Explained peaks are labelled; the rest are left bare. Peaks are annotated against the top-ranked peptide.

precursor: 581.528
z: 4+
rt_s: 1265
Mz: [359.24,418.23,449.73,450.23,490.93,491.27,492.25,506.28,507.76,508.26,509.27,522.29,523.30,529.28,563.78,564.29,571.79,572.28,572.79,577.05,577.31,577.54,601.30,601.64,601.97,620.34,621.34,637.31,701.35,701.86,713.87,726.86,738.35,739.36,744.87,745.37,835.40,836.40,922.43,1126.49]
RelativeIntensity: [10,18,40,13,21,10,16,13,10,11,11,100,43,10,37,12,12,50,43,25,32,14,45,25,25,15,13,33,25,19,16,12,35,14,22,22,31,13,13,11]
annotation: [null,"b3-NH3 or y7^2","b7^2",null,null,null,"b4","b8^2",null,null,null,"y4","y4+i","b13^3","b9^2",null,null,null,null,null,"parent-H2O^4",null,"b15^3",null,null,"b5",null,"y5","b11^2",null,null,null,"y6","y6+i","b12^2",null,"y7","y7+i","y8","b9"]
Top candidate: YRDGKYDLDFKSPTDPSRY (confidence 99%)
Modifications: none | Monoisotopic mass: 2322.0917 Da | Share of listed intensity explained: 60% | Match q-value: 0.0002 | From protein: Gamma-enolase (ENO2, P09104) | Location: 252-270 | Observed mass: 2322.083 Da | Order not fixed by the main ion series: Y1-G4, Y6-D7, F10-K11, P16-Y19

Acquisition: Sample from Homo sapiens. Experimental condition: material: neural retina; clinical group: healthy (no visual impairment). Digestion protease: chymotrypsin. Note that the instrument was timsTOF Pro 2. Fragments were measured at unit resolution, so match them within 0.5 m/z.